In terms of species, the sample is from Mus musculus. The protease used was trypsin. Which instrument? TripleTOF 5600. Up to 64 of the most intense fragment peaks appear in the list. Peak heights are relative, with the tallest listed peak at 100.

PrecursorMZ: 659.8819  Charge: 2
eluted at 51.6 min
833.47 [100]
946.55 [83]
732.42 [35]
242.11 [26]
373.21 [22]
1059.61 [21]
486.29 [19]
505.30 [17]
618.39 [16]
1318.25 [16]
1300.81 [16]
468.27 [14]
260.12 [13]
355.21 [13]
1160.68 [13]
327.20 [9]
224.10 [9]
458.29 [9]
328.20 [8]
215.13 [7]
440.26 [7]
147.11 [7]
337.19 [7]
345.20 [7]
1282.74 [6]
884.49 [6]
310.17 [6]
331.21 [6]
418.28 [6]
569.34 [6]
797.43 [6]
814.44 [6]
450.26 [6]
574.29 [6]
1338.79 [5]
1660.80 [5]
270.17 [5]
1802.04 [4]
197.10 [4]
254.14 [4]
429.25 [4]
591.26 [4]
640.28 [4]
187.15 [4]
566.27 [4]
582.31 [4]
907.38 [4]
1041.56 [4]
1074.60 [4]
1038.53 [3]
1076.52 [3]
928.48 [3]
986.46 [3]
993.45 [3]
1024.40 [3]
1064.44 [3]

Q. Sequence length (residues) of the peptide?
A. Peptide length = 13 residues.

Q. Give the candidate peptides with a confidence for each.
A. GTTLITNLSSALK
Reliability: very high, 99%

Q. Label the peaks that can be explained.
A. y1 (147.11); b3-H2O (242.11); b3 (260.12); b4 (373.21); b5 (486.29); y5 (505.30); b6-H2O (569.34); y6 (618.39); y7 (732.42); b8-NH3 (797.43); y8 (833.47); y9 (946.55); b11-H2O (1041.56); y11 (1160.68)

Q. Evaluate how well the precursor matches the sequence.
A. The expected m/z is 659.8825, making the error -0.9 ppm.

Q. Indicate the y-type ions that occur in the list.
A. y1, y5, y6, y7, y8, y9 and y11.

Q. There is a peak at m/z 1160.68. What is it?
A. The m/z 1160.68 peak is y11, meaning the last 11 residues (TLITNLSSALK), charge 1+.

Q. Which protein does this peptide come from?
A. Cytochrome P450 (Cyp2d22, Q9JKY7), residues 395 to 407.